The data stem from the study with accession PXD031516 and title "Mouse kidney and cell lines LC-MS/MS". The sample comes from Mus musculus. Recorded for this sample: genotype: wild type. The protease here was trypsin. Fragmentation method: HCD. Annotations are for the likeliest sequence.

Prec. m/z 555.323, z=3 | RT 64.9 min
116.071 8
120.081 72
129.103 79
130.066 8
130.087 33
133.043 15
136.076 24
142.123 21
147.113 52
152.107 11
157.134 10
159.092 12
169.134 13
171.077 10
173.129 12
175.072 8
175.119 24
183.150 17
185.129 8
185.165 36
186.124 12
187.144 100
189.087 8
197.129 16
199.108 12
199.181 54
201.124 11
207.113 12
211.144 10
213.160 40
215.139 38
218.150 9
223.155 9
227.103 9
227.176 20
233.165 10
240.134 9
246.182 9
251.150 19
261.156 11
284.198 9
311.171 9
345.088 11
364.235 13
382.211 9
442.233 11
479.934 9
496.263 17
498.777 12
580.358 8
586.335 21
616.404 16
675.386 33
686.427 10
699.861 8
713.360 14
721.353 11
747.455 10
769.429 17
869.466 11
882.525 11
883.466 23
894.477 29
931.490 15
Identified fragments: 129.103 -> y1-H2O+, 130.087 -> y1-NH3+, 147.113 -> y1+, 159.092 -> imm(W), 199.181 -> a2+, 201.124 -> y2-NH3+, 218.150 -> y2+, 227.176 -> b2+, 364.235 -> b3+, 479.934 -> y12+++, 721.353 -> y6+, 931.490 -> y8+
Putative peptide: LLHLQKPLESTWAK
Probability: 0.90
Modified residues: none
Chemical formula: C78H126N20O20
Matched intensity: 26%
Cleavages seen: 6 of 13
Protein match: U3 small nucleolar RNA-associated protein 25 homolog (Utp25, Q8BTT6)
Protein's organism: Mus musculus
Measured neutral mass: 1662.947 Da
Stretches of unproven order: L4-K6, P7-L8, E9-W12